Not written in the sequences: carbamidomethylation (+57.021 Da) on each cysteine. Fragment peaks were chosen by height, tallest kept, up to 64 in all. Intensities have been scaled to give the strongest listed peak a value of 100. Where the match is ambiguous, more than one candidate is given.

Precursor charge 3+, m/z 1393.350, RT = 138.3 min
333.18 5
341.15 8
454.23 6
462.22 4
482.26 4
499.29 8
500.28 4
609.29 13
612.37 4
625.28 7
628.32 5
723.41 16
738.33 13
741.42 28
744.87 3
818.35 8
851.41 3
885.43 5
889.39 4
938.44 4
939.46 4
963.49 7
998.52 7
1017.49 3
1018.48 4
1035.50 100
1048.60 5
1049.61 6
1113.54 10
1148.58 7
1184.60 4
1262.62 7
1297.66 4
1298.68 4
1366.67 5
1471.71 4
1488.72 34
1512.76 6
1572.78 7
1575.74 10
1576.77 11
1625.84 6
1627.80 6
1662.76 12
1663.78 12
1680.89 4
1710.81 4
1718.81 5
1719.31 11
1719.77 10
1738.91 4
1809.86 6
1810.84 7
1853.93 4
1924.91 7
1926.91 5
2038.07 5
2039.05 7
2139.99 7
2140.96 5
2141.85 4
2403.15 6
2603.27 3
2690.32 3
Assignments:
- 333.18: y3 +DAK
- 462.22: y4 +E
- 609.29: y5 +F
- 738.33: y6 +E
- 851.41: y7 +L
- 938.44: y8 +S
- 1035.50: y9 +P
- 1148.58: y10 +I
- 1262.62: y11 +N
- 1488.72: y13 +PE
- 744.87: y13++
- 1575.74: y14 +S
- 1662.76: y15 +S
- 1809.86: y16 +F
- 1924.91: y17 +D
- 2139.99: y19 +SQ
- 1718.81: y31++
- 628.32: b5
- 741.42: b6 +L
- 1048.60: b9 +PPL
- 1512.76: b13
- 1625.84: b14 +L
- 1738.91: b15 +L
- 1853.93: b16 +D
- 2038.07: b18 +AL
- 1184.60: b21++ +SQD
- 1017.49: y9-H2O
- 1018.48: y9-NH3
- 1471.71: y13-NH3
- 482.26: b4-H2O
- 723.41: b6-H2O
- 341.15: internal PEN
- 454.23: internal PENI
- 499.29: internal LKEQ
- 625.28: internal PPLSDD
- 1049.61: b9 M+1
- 1719.31: y31++ M+1
Best candidate: ELKEQLPPLSDDFLLDALSQDFSSPENIPSLEFEDAK via the M+1 peak
Probability: 90%
Modifications: none | Matched intensity: 71% | Measured neutral mass: 4177.028 Da (M+1 peak) | Residues the ladder does not order: E1-Q5, P7-L9, S10-F13, A17-L18, S19-Q20, P25-E26, D35-K37

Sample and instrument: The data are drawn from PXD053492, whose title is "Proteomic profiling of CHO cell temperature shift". Organism(s): Cricetulus griseus. Recorded for this sample: strain: CHO-K1 (monoclonal antibody producing); material: cells; medium: SFM-II; treatment: 37 °C (no shift). Protease used: trypsin. MS2 spectra: HCD, acquired on Orbitrap Eclipse.